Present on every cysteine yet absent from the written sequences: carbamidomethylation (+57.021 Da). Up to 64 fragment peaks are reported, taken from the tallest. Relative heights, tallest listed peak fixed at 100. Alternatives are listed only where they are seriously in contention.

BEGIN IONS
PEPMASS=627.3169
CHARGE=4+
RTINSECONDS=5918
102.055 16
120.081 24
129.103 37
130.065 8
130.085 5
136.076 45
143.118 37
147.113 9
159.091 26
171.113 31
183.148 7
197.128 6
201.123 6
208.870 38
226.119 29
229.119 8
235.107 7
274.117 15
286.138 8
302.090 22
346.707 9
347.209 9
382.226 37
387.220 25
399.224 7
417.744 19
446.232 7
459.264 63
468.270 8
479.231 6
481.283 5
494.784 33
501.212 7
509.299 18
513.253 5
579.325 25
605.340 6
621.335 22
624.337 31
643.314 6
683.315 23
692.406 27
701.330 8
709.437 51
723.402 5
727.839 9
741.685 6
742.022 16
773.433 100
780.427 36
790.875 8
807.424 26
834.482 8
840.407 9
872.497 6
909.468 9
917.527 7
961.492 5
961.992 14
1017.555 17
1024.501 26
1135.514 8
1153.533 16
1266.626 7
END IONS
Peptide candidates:
  LGIDWNKVGEQLEDEGVDSFKK 99%
Molecular formula: C111H172N28O38 | Calculated mass: 2505.2387 Da | Precursor error: -0.1 ppm | Backbone bonds with an ion: 15 of 21 | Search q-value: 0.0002 | Observed mass: 2505.238 Da | Stretches of unproven order: L1-G2, N6-K7, G9-Q11, S19-K21
Peak assignments:
- 147.113: y1
- 509.299: y4
- 624.337: y5
- 723.402: y6
- 780.427: y7
- 909.468: y8
- 1024.501: y9
- 1153.533: y10
- 1266.626: y11
- 790.875: y14++
- 840.407: y15++
- 961.492: y17++
- 741.685: y19+++
- 171.113: b2
- 399.224: b4
- 129.103: y1-H2O
- 130.085: y1-NH3
- 446.232: y8-H2O++
- 1135.514: y10-H2O
- 143.118: a2
- 286.138: internal GID
- 102.055: imm. E
- 120.081: imm. F
- 159.091: imm. W
Another precursor seems to contribute: HAIVSAIAATAVPALVM[Oxidation]AR (3+), giving b6 579.325, y5 605.340, b7 692.406, y7 773.433, b9 834.482, y8 872.497

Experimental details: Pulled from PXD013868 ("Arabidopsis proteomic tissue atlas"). Biological source: Arabidopsis thaliana. Atlas of the proteome and phosphoproteome of 30 tissues of Arabidopsis thaliana Col-0, with protein complex profiling by size-exclusion chromatography in leaf, flower and root, and a seed protein chase experiment with cycloheximide or MG132 over 8 to 24 h. Each sample was deeply fractionated offline, so runs are fractions of samples. Digestion: trypsin. Tandem mass spectra were obtained on Q Exactive HF by means of HCD fragmentation.